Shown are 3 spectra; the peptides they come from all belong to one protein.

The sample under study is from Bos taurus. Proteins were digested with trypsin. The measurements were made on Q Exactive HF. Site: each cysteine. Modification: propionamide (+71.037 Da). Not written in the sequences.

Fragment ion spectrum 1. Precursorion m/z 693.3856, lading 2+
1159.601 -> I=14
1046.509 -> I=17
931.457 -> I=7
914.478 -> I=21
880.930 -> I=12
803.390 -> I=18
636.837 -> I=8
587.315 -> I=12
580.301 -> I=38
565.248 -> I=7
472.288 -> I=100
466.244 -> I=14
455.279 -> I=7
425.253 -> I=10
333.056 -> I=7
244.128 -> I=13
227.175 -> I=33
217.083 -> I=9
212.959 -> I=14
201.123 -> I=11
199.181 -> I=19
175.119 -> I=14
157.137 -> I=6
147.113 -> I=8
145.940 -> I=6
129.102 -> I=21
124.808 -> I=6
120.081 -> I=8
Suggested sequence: ILLDKTDDPSLR
Confidence in the match: 0.99
Not ruled out: nothing close
What each peak is:
y4 472.288
y10²⁺ 580.301
b2 227.175
b8 914.478
a2 199.181
y7 803.390
y9 1046.509
y10 1159.601
y8²⁺ 466.244
y1 175.119
int(DK) 244.128
y5 587.315
int(SL) 201.123
int(TD) 217.083
y11²⁺ 636.837
b4 455.279

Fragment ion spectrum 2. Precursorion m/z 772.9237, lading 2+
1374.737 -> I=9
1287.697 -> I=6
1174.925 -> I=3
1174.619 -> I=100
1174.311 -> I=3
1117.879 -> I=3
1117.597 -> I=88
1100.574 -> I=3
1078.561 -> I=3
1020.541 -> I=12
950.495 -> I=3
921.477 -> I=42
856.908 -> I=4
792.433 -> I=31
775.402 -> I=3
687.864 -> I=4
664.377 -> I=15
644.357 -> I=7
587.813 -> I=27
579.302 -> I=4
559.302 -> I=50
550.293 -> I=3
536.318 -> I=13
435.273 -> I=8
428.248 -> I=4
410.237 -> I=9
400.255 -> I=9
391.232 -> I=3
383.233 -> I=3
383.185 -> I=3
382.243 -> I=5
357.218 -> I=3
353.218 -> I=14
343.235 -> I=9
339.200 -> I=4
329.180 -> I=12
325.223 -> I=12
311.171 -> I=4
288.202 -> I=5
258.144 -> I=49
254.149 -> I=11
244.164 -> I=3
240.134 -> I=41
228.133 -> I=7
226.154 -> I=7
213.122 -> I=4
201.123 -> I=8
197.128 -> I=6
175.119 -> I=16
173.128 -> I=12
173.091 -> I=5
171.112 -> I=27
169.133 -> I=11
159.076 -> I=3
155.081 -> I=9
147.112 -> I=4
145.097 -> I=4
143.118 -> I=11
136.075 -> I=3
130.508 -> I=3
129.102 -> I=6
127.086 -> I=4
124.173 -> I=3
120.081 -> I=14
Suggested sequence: VASLGPVEQQTFLR
Confidence in the match: 0.99
Not ruled out: nothing close
What each peak is:
y10 1174.619
y9 1117.597
y9²⁺ 559.302
b3 258.144
y7 921.477
b3-H2O 240.134
y6 792.433
b2 171.112
y10²⁺ 587.813
y1 175.119
y5 664.377
Imm-F 120.081
b4-H2O 353.218
y4 536.318
int(SL-CO) 173.128
int(ASLG) 329.180
y8 1020.541
a2 143.118
int(PV-CO) 169.133
int(GPV) 254.149
a5 400.255
y12 1374.737
int(GP) 155.081
b5-H2O 410.237
int(SL) 201.123
y3 435.273
y11²⁺ 644.357
y11 1287.697
int(PV) 197.128
y2 288.202
y10-NH3²⁺ 579.302
b5 428.248
y12²⁺ 687.864
int(GP-CO) 127.086
int(AS) 159.076
y9-NH3 1100.574
y9-H2O²⁺ 550.293
y6-NH3 775.402

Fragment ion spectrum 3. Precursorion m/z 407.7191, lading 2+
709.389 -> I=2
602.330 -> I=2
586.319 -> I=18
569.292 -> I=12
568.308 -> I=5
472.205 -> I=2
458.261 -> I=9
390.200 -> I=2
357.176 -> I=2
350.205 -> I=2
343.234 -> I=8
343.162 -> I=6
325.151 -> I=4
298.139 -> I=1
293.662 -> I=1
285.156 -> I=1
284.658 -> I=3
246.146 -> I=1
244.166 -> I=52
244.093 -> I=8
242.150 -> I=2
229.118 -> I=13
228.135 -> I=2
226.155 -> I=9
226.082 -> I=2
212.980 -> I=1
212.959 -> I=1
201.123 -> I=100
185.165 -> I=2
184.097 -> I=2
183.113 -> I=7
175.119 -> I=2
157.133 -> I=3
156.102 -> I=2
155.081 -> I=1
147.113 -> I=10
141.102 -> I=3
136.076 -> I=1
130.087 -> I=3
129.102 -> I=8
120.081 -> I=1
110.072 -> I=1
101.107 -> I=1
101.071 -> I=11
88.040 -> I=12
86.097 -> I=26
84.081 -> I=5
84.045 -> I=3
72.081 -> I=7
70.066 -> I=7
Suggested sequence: DLQDVPK
Confidence in the match: 0.99
Not ruled out: nothing close
What each peak is:
a2 201.123
y2 244.166
Imm-L/I 86.097
y5 586.319
b2 229.118
a1 88.040
y5-NH3 569.292
Imm-Q 101.071
y1 147.113
y4 458.261
y2-H2O 226.155
y1-H2O 129.102
int(QD) 244.093
y3 343.234
Imm-P 70.066
Imm-V 72.081
int(QDV) 343.162
Imm-K-NH3 84.081
y5-H2O 568.308
y5-H2O²⁺ 284.658
Imm-Q-NH3 84.045
y1-NH3 130.087
b4 472.205
y6²⁺ 350.205
int(LQ) 242.150
b3 357.176
y5²⁺ 293.662
Imm-K 101.107

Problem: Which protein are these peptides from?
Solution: Protein arginine methyltransferase NDUFAF7, mitochondrial (NDUFAF7, Q2KHV5).

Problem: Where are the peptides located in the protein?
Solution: DLQDVPK (201-207), VASLGPVEQQTFLR (348-361), ILLDKTDDPSLR (371-382).

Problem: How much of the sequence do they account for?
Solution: They cover 7% of the protein, 33 of its 441 residues.